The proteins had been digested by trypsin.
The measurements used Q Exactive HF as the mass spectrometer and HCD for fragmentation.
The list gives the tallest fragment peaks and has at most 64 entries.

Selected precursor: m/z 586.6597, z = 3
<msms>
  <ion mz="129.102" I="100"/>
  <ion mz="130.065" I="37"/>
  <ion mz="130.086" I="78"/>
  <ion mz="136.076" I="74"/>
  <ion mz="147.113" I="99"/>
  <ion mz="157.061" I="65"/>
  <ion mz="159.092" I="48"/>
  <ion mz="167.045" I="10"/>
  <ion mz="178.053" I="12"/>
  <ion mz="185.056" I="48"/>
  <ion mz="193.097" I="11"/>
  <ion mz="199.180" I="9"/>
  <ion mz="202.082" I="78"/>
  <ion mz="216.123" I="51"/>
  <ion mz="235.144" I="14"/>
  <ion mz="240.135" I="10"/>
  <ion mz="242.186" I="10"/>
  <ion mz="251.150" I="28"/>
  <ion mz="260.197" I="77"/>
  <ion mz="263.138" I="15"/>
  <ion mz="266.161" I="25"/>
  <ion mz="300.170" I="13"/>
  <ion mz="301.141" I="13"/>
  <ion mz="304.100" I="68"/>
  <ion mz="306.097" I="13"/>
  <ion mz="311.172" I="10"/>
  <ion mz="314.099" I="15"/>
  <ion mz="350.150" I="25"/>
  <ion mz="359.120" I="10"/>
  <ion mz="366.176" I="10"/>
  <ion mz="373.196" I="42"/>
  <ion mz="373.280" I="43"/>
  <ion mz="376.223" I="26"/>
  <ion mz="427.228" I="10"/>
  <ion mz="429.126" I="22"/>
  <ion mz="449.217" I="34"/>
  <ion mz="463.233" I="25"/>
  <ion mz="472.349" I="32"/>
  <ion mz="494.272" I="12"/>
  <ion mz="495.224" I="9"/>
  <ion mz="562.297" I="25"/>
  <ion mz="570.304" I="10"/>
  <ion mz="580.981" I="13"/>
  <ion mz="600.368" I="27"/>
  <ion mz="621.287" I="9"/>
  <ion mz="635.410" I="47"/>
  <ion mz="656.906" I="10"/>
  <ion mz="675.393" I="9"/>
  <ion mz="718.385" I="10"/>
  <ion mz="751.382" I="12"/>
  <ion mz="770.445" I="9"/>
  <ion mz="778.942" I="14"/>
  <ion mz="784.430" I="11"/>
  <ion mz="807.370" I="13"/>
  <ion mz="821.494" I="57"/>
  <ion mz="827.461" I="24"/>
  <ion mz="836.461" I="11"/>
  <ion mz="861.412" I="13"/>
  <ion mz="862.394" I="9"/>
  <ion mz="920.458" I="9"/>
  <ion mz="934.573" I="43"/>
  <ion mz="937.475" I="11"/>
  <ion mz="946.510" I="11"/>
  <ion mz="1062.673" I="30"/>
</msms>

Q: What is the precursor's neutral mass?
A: The expression (m/z − 1.00728) × 3 evaluates to 1756.957 Da.

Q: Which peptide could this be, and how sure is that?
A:
1. SNEDLHKLWYVLLK (prob. 99%)

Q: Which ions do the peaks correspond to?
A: 147.113 [y1]; 260.197 [y2]; 373.280 [y3]; 472.349 [y4]; 635.410 [y5]; 821.494 [y6]; 934.573 [y7]; 1062.673 [y8]; 600.368 [y9++]; 656.906 [y10++]; 778.942 [y12++]; 202.082 [b2]; 937.475 [b8]; 129.102 [y1-H2O]; 130.086 [y1-NH3]; 242.186 [y2-H2O]; 827.461 [y13-NH3++]; 185.056 [b2-NH3]; 314.099 [b3-NH3]; 429.126 [b4-NH3]; 807.370 [b7-NH3]; 920.458 [b8-NH3]; 580.981 [precursor-NH3+++]; 235.144 [internal YV-CO]; 251.150 [internal LH]; 263.138 [internal YV]; 266.161 [internal HK]; 300.170 [internal LW]; 350.150 [internal WY]; 359.120 [internal NED]; 366.176 [internal DLH]; 376.223 [internal YVL]; 449.217 [internal WYV]; 463.233 [internal LWY]; 494.272 [internal DLHK]; 136.076 [immonium Y]; 159.092 [immonium W]

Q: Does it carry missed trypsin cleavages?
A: Yes: after K7 (1 in all).